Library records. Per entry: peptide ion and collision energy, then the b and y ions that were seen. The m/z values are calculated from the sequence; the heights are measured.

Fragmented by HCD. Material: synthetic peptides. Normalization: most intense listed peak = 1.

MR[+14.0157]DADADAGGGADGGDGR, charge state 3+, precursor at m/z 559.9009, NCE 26
232.140 0.14 = y(2), 288.622 0.04 = y(6)(2+), 324.141 0.08 = y(7)(2+),
337.650 0.04 = b(6)(2+), 347.167 0.04 = y(3), 352.652 0.06 = y(8)(2+),
381.162 0.10 = y(9)(2+), 395.163 0.22 = b(7)(2+), 404.189 0.12 = y(4),
409.673 0.14 = y(10)(2+), 417.191 0.01 = b(3), 430.682 0.17 = b(8)(2+),
445.192 0.09 = y(11)(2+), 459.193 0.18 = b(9)(2+), 461.210 0.52 = y(5),
487.703 0.21 = b(10)(2+), 516.214 0.27 = b(11)(2+), 551.733 0.05 = b(12)(2+),
576.237 1.00 = y(6), 603.255 0.11 = b(5), 609.246 0.01 = b(13)(2+),
647.274 0.26 = y(7), 674.293 0.10 = b(6), 704.296 0.29 = y(8),
761.317 0.29 = y(9), 789.320 0.56 = b(7), 818.339 0.43 = y(10),
860.357 0.34 = b(8), 889.376 0.05 = y(11), 917.378 0.22 = b(9),
974.400 0.12 = b(10), 1031.421 0.14 = b(11)

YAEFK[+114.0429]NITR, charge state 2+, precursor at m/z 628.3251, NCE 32
175.119 0.34 = y(1), 235.108 0.79 = b(2), 276.167 0.33 = y(2),
364.150 0.33 = b(3), 373.219 0.07 = y(5)(2+), 389.251 0.22 = y(3),
446.754 0.32 = y(6)(2+), 503.294 0.67 = y(4), 546.793 0.13 = y(8)(2+),
745.432 0.85 = y(5), 753.357 0.07 = b(5), 892.500 1.00 = y(6),
1021.543 0.97 = y(7), 1092.580 0.36 = y(8)

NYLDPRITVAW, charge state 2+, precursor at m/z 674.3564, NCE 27
205.097 0.36 = y(1), 276.134 0.30 = y(2), 278.114 0.34 = b(2),
375.203 0.01 = y(3), 391.198 0.22 = b(3), 487.259 0.02 = b(8)(2+),
506.225 0.06 = b(4), 536.793 0.03 = b(9)(2+), 572.311 0.03 = b(10)(2+),
842.488 1.00 = y(7), 872.462 0.02 = b(7), 957.515 0.20 = y(8),
973.510 0.06 = b(8), 1070.599 0.30 = y(9), 1072.579 0.20 = b(9),
1143.616 0.27 = b(10)

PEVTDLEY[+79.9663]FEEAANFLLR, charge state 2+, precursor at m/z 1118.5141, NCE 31
175.119 0.21 = y(1), 227.103 1.00 = b(2), 288.203 0.12 = y(2),
326.171 0.45 = b(3), 401.287 0.14 = y(3), 427.219 0.10 = b(4),
542.246 0.50 = b(5), 548.355 0.10 = y(4), 655.330 0.10 = b(6),
662.398 0.21 = y(5), 733.436 0.30 = y(6), 784.372 0.09 = b(7),
804.473 0.32 = y(7), 933.515 0.30 = y(8), 1027.402 0.05 = b(8),
1062.558 0.38 = y(9), 1174.470 0.04 = b(9), 1209.626 0.56 = y(10),
1452.656 0.39 = y(11), 1581.698 0.20 = y(12), 1694.783 0.19 = y(13),
1809.809 0.12 = y(14), 1910.857 0.05 = y(15)

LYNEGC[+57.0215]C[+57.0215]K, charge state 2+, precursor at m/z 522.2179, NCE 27
147.113 0.03 = y(1), 277.155 0.21 = b(2), 307.143 0.05 = y(2),
384.144 0.04 = y(6)(2+), 391.198 0.05 = b(3), 465.676 0.12 = y(7)(2+),
467.174 0.03 = y(3), 520.240 0.02 = b(4), 524.196 0.25 = y(4),
653.238 0.17 = y(5), 767.281 1.00 = y(6), 930.344 0.25 = y(7)

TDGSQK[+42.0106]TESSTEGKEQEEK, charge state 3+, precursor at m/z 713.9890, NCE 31
147.113 0.10 = y(1), 217.082 0.51 = b(2), 274.103 0.15 = b(3),
276.155 0.19 = y(2), 361.135 0.04 = b(4), 424.211 0.11 = y(7)(2+),
489.194 0.03 = b(5), 533.257 0.03 = y(4), 539.257 0.11 = y(9)(2+),
582.773 0.05 = y(10)(2+), 626.289 0.26 = y(11)(2+), 662.299 0.15 = y(5),
690.810 0.29 = y(12)(2+), 741.334 1.00 = y(13)(2+), 826.386 1.00 = y(14)(2+),
847.416 0.32 = y(7), 890.416 0.24 = y(15)(2+), 933.932 0.28 = y(16)(2+),
962.443 0.98 = y(17)(2+), 976.458 0.14 = y(8), 1019.956 0.21 = y(18)(2+),
1164.538 0.10 = y(10), 1251.570 0.20 = y(11), 1380.613 0.10 = y(12),
1481.660 0.14 = y(13)

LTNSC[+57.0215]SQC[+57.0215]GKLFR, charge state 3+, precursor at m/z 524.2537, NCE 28
175.119 0.04 = y(1), 215.139 0.19 = b(2), 322.187 0.04 = y(2),
390.713 0.02 = y(6)(2+), 435.271 0.06 = y(3), 498.258 0.11 = y(8)(2+),
578.273 0.21 = y(9)(2+), 620.388 0.04 = y(5), 621.790 0.40 = y(10)(2+),
678.811 1.00 = y(11)(2+), 729.335 0.50 = y(12)(2+), 780.419 0.05 = y(6),
908.477 0.02 = y(7), 995.509 0.06 = y(8), 1155.540 0.02 = y(9)

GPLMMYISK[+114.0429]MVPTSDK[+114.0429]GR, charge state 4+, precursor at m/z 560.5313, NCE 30
155.081 0.47 = b(2), 175.119 0.11 = y(1), 232.140 0.08 = y(2),
268.166 0.20 = b(3), 338.672 0.08 = y(5)(2+), 399.206 0.09 = b(4),
437.723 0.79 = y(7)(2+), 474.278 0.22 = y(3), 487.257 0.07 = y(8)(2+),
530.247 0.11 = b(5), 589.305 0.28 = y(4), 673.846 0.06 = y(10)(2+),
676.337 0.64 = y(5), 693.310 0.24 = b(6), 717.362 0.22 = y(11)(2+),
773.904 0.11 = y(12)(2+), 777.385 0.27 = y(6), 855.436 0.10 = y(13)(2+),
874.438 1.00 = y(7), 973.506 0.13 = y(8), 1104.547 0.07 = y(9)

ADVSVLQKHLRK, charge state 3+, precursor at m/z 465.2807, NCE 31
147.113 0.15 = y(1), 187.071 0.19 = b(2), 286.140 0.03 = b(3),
303.214 0.04 = y(2), 341.230 0.02 = y(5)(2+), 373.172 0.01 = b(4),
405.259 0.04 = y(6)(2+), 416.298 0.05 = y(3), 461.801 0.22 = y(7)(2+),
511.335 0.20 = y(8)(2+), 553.357 0.15 = y(4), 554.851 1.00 = y(9)(2+),
604.385 0.57 = y(10)(2+), 661.899 0.34 = y(11)(2+), 681.452 0.10 = y(5),
809.510 0.07 = y(6), 922.594 0.06 = y(7)

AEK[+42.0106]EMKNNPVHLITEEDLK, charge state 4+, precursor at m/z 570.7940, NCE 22
147.113 0.04 = y(1), 201.087 0.16 = b(2), 260.197 0.30 = y(2),
371.193 0.07 = b(3), 437.210 0.03 = b(7)(2+), 440.884 0.09 = b(11)(3+),
478.578 0.12 = b(12)(3+), 494.232 0.08 = b(8)(2+), 500.235 0.06 = b(4),
504.266 0.02 = y(4), 516.273 0.04 = b(13)(3+), 549.295 0.08 = y(9)(2+),
549.956 0.03 = b(14)(3+), 550.633 0.03 = y(14)(3+), 594.314 0.15 = y(15)(3+),
633.309 0.02 = y(5), 637.328 0.22 = y(16)(3+), 647.356 0.21 = y(11)(2+),
660.822 0.12 = b(11)(2+), 674.326 0.20 = b(17)(3+), 694.030 1.00 = y(17)(3+),
704.378 0.03 = y(12)(2+), 717.364 0.14 = b(12)(2+), 734.357 0.22 = y(6),
737.044 0.18 = y(18)(3+), 761.399 0.13 = y(13)(2+), 773.906 0.09 = b(13)(2+),
824.430 0.05 = b(14)(2+), 847.441 0.11 = y(7), 888.951 0.10 = b(15)(2+),
960.525 0.04 = y(8), 1010.986 0.02 = b(17)(2+)

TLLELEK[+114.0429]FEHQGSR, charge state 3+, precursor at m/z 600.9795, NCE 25
215.139 0.24 = b(2), 319.172 0.02 = y(3), 328.223 0.04 = b(3),
430.704 0.01 = y(7)(2+), 447.231 0.02 = y(4), 457.266 0.03 = b(4),
551.773 0.05 = y(8)(2+), 584.290 0.03 = y(5), 616.294 0.09 = y(9)(2+),
672.836 0.23 = y(10)(2+), 713.333 0.02 = y(6), 737.358 0.40 = y(11)(2+),
793.900 1.00 = y(12)(2+), 850.442 0.03 = y(13)(2+), 860.401 0.02 = y(7)